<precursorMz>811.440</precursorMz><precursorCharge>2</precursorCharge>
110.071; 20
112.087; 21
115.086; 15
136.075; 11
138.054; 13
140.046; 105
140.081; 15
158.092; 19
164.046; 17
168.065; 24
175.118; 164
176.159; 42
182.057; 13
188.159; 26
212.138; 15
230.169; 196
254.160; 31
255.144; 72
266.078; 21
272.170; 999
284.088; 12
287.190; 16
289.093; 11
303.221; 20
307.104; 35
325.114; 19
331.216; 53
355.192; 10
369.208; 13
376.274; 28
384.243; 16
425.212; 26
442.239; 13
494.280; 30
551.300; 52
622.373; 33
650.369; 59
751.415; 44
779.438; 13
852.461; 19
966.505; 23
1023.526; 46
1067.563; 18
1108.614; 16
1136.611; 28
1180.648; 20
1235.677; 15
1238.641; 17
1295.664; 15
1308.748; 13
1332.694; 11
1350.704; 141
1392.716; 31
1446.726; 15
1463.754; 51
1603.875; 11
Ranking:
1. [+229.1629]-TYGVTTNGIVDPR, 99%
PTMs: a TMT 6/10/11-plex tag on the N-terminus | Explained intensity: 74% | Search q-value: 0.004 | Precursor neutral mass: 1620.865 Da
What each peak is:
272.170  y2
230.169  intact tag
175.118  y1
1350.704  b11
255.144  y2-NH3
650.369  b4
331.216  b1
551.300  b3
1023.526  b8
751.415  b5
622.373  a4
254.160  y2-H2O
494.280  b2
1136.611  b9
966.505  b7
112.087  imm R-NH3
303.221  a1
852.461  b6
158.092  y1-NH3
1108.614  a9
1235.677  b10
136.075  imm Y
1332.694  b11-H2O

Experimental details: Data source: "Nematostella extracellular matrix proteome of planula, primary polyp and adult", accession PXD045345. Derived from Nematostella vectensis. The sample: material: decellularized mesoglea (extracellular matrix). Protein digestion was performed with trypsin. What were the spectra measured on? Q Exactive.